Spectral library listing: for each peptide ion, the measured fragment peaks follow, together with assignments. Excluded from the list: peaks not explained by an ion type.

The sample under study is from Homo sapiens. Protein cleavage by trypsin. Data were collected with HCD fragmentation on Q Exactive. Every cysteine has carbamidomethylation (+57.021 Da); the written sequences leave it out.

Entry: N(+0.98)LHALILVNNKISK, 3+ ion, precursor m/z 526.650
110.071 = 42 = H immonium
129.102 = 62 = y1-H2O
130.086 = 19 = y1-NH3
147.113 = 27 = y1
157.133 = 8 = internal-AL-CO
185.128 = 9 = internal-AL
199.180 = 10 = internal-LI-CO
201.123 = 43 = a2
209.104 = 15 = internal-HA
227.175 = 8 = internal-LI
229.092 = 8 = internal-NN
234.144 = 22 = y2
243.146 = 8 = internal-NK
298.212 = 7 = internal-ALI
322.187 = 12 = internal-LHA
347.228 = 14 = y3
348.165 = 11 = b3-H2O
352.207 = 8 = y6^2
357.186 = 11 = internal-NNK
366.176 = 31 = b3
401.742 = 11 = y7^2
435.273 = 18 = internal-LHAL
437.213 = 50 = b4
450.613 = 13 = y12^3
458.285 = 7 = y8^2
470.272 = 22 = internal-NNKI
475.323 = 9 = y4
522.305 = 8 = a5
550.297 = 96 = b5
589.367 = 17 = y5
606.886 = 7 = y11^2
635.389 = 10 = a6
663.381 = 100 = b6
686.383 = 21 = y6-NH3
703.408 = 73 = y6
776.463 = 43 = b7
785.452 = 12 = y7-NH3
802.478 = 39 = y7
915.560 = 17 = y8
Posterior probability: 98%